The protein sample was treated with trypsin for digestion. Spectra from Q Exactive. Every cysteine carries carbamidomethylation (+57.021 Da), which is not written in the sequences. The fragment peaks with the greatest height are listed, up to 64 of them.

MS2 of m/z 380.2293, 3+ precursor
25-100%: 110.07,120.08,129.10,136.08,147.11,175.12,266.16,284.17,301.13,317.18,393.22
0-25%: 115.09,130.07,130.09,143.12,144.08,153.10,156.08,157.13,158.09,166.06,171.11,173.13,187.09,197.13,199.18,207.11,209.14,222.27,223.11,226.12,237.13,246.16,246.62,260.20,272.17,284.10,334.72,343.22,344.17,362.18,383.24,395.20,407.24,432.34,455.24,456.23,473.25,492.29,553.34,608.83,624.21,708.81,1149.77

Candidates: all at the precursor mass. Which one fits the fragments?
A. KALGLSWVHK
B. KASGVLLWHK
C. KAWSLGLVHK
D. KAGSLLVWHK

Answer: C
Match counts for b and y ions: 3 for A, 2 for B, 5 for C and 2 for D.

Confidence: 99%
Fragment assignments:
- y1, 147.11
- y2, 284.17
- y3, 383.24
- y5, 553.34
- b4, 473.25
- y1-H2O, 129.10
- y1-NH3, 130.09
- y2-H2O, 266.16
- b4-H2O, 455.24
- b4-NH3, 456.23
- int. GLVH, 407.24
- imm. H, 110.07